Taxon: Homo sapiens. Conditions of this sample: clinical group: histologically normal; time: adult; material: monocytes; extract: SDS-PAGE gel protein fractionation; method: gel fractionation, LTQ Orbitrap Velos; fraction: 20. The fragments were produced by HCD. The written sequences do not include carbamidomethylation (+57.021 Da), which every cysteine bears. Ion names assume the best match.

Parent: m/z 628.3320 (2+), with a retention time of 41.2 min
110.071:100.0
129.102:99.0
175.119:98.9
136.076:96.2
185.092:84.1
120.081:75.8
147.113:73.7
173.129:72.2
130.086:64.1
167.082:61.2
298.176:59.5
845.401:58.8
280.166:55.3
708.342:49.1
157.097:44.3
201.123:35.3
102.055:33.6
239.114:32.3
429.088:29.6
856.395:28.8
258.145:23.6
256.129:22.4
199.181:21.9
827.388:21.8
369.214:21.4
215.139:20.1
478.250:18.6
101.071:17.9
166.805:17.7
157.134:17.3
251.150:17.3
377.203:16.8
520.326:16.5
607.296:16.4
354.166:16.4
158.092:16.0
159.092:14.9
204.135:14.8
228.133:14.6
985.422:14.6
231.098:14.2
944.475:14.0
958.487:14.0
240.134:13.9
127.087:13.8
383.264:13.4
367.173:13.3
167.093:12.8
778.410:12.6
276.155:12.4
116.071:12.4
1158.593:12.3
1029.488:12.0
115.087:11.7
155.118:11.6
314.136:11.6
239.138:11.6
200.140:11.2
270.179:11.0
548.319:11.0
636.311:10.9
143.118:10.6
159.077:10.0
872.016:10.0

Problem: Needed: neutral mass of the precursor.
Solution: A neutral mass of 1254.649 Da follows from (m/z − 1.00728) × 2.

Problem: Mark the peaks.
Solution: 147.113 (y1); 276.155 (y2); 377.203 (y3); 478.250 (y4); 607.296 (y5); 708.342 (y6); 845.401 (y7); 958.487 (y8); 1158.593 (y10); 185.092 (b2); 298.176 (b3); 548.319 (b5); 778.410 (b7); 129.102 (y1-H2O); 130.086 (y1-NH3); 258.145 (y2-H2O); 827.388 (y7-H2O); 167.082 (b2-H2O); 280.166 (b3-H2O); 157.097 (a2); 270.179 (a3); 520.326 (a5); 173.129 (int(SL-CO)); 201.123 (int(SL)); 231.098 (int(TE)); 239.114 (int(HT)); 251.150 (int(LH)); 102.055 (imm. E); 110.071 (imm. H)

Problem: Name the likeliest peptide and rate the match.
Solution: PSLLHTETTEK, probability 99%